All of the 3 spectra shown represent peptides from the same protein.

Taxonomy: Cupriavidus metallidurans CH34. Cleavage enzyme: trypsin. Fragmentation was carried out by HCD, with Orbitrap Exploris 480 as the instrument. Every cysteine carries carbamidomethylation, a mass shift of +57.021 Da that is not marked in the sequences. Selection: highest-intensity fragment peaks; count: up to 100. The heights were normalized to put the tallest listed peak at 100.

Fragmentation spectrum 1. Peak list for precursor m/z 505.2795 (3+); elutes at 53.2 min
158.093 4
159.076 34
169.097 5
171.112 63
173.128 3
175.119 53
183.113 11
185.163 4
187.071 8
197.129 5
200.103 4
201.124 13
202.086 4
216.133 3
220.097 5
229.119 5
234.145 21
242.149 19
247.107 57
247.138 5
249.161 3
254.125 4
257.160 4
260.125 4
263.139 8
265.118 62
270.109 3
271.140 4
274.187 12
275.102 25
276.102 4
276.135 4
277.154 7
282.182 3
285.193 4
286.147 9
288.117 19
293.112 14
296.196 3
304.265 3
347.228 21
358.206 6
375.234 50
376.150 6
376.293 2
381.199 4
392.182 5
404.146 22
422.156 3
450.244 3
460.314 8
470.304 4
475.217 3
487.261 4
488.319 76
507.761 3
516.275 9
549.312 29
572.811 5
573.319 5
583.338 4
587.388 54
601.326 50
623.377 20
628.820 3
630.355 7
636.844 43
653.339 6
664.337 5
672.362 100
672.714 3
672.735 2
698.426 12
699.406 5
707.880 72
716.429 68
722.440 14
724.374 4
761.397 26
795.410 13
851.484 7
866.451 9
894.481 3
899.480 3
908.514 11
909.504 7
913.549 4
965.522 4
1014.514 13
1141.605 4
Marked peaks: y12(2+) 672.362, y13(2+) 707.880, b2 171.112, y1 175.119, y10(2+) 601.326, y11(2+) 636.844, y4 549.312, y6 761.397, b3 242.149, y8-17 1014.514, y2-17 286.147, y8(2+) 516.275, y5 664.337, y9(2+) 572.811, AAG internal 200.103, y1-17 158.093, y6(2+) 381.199, AAAG internal 271.140, b10 965.522, y3 450.244, y8-17(2+) 507.761, y7-18 899.480
Putative IDs: {"VAAAGINRPDVFQR": 0.99}
Apparently also in the isolation window: EYEVITVR [z=2] - y2 274.187, b2 293.112, y3 375.234, b3 422.156, y4 488.319, y5 587.388, y6 716.429

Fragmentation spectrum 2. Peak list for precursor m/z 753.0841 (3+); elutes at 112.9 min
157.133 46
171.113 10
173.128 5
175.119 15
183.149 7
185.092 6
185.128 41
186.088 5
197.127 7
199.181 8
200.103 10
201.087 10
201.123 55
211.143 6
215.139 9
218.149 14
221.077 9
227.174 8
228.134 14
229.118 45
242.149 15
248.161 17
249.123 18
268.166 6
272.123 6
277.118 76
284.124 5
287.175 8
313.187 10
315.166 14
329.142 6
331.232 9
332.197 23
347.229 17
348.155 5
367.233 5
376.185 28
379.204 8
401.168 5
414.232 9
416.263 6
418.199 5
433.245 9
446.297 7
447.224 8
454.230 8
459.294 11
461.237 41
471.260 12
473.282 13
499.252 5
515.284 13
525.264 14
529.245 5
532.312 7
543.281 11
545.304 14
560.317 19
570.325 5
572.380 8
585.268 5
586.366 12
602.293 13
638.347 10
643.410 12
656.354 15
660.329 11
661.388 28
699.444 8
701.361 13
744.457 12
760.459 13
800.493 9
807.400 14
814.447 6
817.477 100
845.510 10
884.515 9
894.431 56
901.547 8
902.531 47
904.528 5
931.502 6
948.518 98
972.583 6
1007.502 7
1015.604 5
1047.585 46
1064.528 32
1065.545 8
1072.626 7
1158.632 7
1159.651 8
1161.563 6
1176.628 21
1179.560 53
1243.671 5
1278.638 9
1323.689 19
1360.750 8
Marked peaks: y2-17 201.123, y9 902.531, b7 656.354, y2 218.149, b6-18 525.264, y7 744.457, y6 643.410, y4 459.294, b6 543.281, b7-18 638.347, b3 200.103, y8 845.510, y9-18 884.515, y3 331.232, y5 572.380, y15 1360.750, y12 1159.651, y11 1072.626, b4 329.142, y10 1015.604
Putative IDs: {"GAAETLLIQGGSSGIGTTAIQIAK": 0.99}
Apparently also in the isolation window: DLVDGLSFDELQR [z=2] - y1 175.119, b2 229.118, y3 416.263, y4 545.304, y5 660.329, y6 807.400, y7 894.431, y9 1064.528, y10 1179.560

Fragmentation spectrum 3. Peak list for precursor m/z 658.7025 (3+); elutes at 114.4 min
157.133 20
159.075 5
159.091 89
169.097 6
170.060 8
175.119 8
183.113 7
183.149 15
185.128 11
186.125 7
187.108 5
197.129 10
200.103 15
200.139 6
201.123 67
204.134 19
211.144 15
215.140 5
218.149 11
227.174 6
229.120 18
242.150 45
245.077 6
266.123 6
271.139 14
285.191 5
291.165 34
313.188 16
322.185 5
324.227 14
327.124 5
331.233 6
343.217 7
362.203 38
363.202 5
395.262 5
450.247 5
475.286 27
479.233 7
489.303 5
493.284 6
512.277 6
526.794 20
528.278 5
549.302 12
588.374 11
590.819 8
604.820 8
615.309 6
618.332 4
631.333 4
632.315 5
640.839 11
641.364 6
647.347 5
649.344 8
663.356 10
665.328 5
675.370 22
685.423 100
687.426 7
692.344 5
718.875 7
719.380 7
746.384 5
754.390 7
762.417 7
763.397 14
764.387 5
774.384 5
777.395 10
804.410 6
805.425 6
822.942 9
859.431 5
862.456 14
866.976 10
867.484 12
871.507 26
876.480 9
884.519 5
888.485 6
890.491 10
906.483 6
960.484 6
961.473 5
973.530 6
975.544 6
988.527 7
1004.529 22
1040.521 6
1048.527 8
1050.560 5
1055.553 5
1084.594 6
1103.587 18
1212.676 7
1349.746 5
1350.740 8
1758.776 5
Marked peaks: y7 685.423, immonium W 159.091, b3 242.150, y4 362.203, y3 291.165, y5 475.286, y8 871.507, b10 1004.529, y12(2+) 675.370, AI-28 internal 157.133, y2 204.134, b11 1103.587, b4 313.188, PL internal 211.144, PL-28 internal 183.149, AQ internal 200.103, PLL internal 324.227, AQA internal 271.139, y16(2+)+i 867.484, AI internal 185.128, y6 588.374, y16(2+) 866.976, b9 890.491, y15-17(2+) 822.942, y12+i 1350.740, b8 762.417, y2-18 186.125, HQNV internal 479.233, y11 1212.676, y7(2+) 343.217, y10 1084.594, b6 512.277, LL internal 227.174, HQ internal 266.123, ALH internal 322.185, a4 285.191, AS internal 159.075, QALH internal 450.247, y2-17 187.108, PLLA internal 395.262, y12 1349.746
Putative IDs: {"GAIAQALHQNVWPLLASGK": 0.99}

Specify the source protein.
Zinc-binding dehydrogenase superfamily (Quinone oxidoreductase, NADPH dependent) (Rmet_0924, Q1LPW6).

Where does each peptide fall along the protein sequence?
VAAAGINRPDVFQR (34-47), GAAETLLIQGGSSGIGTTAIQIAK (147-170), GAIAQALHQNVWPLLASGK (282-300).

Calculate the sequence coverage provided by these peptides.
The coverage comes to 57 of 334 residues, or 17%.